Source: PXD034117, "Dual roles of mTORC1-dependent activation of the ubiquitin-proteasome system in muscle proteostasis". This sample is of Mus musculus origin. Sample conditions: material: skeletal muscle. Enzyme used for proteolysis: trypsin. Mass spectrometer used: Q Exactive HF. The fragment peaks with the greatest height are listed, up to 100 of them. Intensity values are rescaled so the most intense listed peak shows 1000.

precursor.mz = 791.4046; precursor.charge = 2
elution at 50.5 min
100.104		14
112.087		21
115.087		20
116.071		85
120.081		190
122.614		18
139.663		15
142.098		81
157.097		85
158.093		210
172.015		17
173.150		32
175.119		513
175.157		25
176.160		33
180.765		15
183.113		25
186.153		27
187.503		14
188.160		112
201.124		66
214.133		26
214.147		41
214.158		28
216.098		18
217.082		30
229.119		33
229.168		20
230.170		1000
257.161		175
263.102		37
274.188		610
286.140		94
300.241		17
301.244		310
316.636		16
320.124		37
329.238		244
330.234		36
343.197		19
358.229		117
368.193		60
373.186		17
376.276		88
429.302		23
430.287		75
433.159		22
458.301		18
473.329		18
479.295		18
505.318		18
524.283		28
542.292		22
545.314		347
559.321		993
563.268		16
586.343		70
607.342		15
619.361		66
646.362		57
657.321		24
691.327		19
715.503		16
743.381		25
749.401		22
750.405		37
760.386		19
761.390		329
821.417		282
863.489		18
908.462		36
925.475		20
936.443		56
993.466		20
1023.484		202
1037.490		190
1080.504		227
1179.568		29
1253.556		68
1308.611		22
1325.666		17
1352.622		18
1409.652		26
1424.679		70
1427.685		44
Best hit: (tmt)-VTDTDFDGVEVR
Estimated confidence: 0.99
Close rivals: none in contention
Modified residues: a TMT 6/10/11-plex tag on the N-terminus
Formula: C65[13C]4H109N16[15N]O25
Precursor error: +3.9 ppm
Explained intensity: 80%
Bonds covered: 11 of 11
Precursor neutral mass: 1580.795 Da
Labelled peaks: 175.119 y1 | 274.188 y2 | 559.321 y5 | 821.417 y7 | 936.443 y8 | 1037.490 y9 | 1253.556 y11 | 329.238 b1 | 430.287 b2 | 545.314 b3 | 646.362 b4 | 761.390 b5 | 908.462 b6 | 1023.484 b7 | 1080.504 b8 | 1179.568 b9 | 1308.611 b10 | 158.093 y1-NH3 | 257.161 y2-NH3 | 542.292 y5-NH3 | 657.321 y6-NH3 | 743.381 b5-H2O | 301.244 a1 | 157.097 int. GV | 201.124 int. VE-CO | 217.082 int. TD | 229.119 int. VE | 263.102 int. DF | 286.140 int. GVE | 320.124 int. FDG | 433.159 int. TDTD | 112.087 R-NH3 immonium | 120.081 F immonium | 230.170 tag ion